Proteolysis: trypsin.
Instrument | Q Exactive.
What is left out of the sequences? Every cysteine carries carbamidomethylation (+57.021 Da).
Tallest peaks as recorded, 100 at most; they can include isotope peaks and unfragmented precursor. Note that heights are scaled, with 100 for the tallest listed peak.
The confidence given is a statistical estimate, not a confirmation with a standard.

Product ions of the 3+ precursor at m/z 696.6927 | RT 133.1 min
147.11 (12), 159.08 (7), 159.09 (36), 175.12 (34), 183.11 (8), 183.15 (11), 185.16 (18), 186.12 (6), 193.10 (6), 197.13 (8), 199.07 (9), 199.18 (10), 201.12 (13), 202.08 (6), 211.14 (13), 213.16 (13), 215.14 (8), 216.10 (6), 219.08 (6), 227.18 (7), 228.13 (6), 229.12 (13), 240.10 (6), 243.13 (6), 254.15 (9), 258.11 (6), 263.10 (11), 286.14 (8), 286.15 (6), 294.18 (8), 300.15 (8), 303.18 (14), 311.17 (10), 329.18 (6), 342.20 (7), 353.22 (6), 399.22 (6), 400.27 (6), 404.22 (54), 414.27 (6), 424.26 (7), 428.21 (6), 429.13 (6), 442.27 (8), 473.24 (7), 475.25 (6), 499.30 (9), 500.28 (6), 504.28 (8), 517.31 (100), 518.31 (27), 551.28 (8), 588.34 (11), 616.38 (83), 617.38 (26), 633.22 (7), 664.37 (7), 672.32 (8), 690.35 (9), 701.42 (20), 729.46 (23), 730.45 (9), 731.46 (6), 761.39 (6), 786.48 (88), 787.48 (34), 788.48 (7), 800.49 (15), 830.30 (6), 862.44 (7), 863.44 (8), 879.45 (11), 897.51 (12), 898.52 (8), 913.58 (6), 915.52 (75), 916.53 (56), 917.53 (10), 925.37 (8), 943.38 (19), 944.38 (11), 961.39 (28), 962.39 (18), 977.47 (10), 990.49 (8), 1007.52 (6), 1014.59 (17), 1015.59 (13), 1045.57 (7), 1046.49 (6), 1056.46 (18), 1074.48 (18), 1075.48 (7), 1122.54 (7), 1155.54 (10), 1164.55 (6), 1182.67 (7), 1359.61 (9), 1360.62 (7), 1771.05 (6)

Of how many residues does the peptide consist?
The peptide is 19 residues long.

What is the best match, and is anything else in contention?
1. LGGTIDDCELVEGLVLTQR: 99%

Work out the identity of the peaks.
| m/z | ion |
|---|---|
| 517.31 | y4 |
| 786.48 | y7 |
| 616.38 | y5 |
| 915.52 | y8 |
| 916.53 | y8+i |
| 404.22 | y3 |
| 787.48 | y7+i |
| 175.12 | y1 |
| 961.39 | b9 |
| 518.31 | y4+i |
| 617.38 | y5+i |
| 729.46 | y6 |
| 943.38 | b9-H2O |
| 185.16 | internal LV-CO |
| 962.39 | b9+i |
| 1056.46 | b10-H2O |
| 1074.48 | b10 |
| 1014.59 | y9 |
| 303.18 | y2 |
| 201.12 | internal ID-CO |
| 229.12 | internal ID |
| 1015.59 | y9+i |
| 213.16 | internal LV |
| 897.51 | y8-H2O |
| 944.38 | b9-H2O+i |
| 917.53 | y8+2i |
| 1155.54 | b11-H2O |
| 311.17 | b4-H2O |
| 499.30 | y4-H2O |
| 1359.61 | b13 |
| 286.14 | internal VEG |
| 215.14 | internal TI |
| 197.13 | internal TI-H2O |
| 442.27 | b5 |
| 898.52 | y8-H2O+i |
| 672.32 | b7 |
| 300.15 | internal EGL |
| 788.48 | y7+2i |
| 424.26 | b5-H2O |
| 342.20 | internal ELV |
| 1360.62 | b13+i |
| 159.08 | internal GT |
| 1075.48 | b10+i |
| 500.28 | y4-NH3 |
| 216.10 | internal GGT |
| 399.22 | internal LVEG |
| 228.13 | b3 |
| 414.27 | a5 |
| 286.15 | y2-NH3 |
| 243.13 | internal EL |
| 329.18 | b4 |
Likely also present: ATSNVFAMFDQSQIQEFK [z=3] - y1 147.11, y2 294.18, b5 473.24, y4 551.28, y5 664.37, y7 879.45, y9 1122.54